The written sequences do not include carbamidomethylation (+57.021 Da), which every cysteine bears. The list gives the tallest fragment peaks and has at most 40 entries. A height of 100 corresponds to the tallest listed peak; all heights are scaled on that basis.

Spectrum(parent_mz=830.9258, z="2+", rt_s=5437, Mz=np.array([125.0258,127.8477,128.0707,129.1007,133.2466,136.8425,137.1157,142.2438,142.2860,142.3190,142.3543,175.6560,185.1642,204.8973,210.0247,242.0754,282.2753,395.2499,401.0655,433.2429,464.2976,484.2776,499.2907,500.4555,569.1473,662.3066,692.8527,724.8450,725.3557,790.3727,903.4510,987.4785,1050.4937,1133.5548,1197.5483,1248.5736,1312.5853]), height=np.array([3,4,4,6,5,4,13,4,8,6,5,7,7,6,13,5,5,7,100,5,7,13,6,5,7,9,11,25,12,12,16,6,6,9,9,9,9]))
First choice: VIK[Label:13C(6)15N(2)]DFM[Oxidation]IQGGDFTR[Label:13C(6)15N(4)] 99%
Mods: a heavy SILAC label on K3, oxidation on M6 and a heavy SILAC label on R14
Calculated mass: 1659.8409 Da
Backbone bonds with an ion: 8 of 13
From protein: Peptidyl-prolyl cis-trans isomerase B (PPIB, P23284)
Species: Homo sapiens
Neutral mass: 1659.837 Da
Order taken from the database: V1-I2, G9-D11, F12-R14
Fragment ions: 433.2429: y3, 662.3066: y6, 790.3727: y7, 903.4510: y8, 1050.4937: y9, 1197.5483: y10, 1312.5853: y11, 724.8450: y12++, 464.2976: b4, 1133.5548: y10-CH4SO, 692.8527: y12-CH4SO++, 185.1642: a2

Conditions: Organism(s): Homo sapiens. Experimental condition: strain: HEK293T; material: cells; extract: FLAG pull-down of PP7-tagged RNA. The peptides result from digestion with trypsin. Which instrument and fragmentation? Orbitrap Fusion and HCD.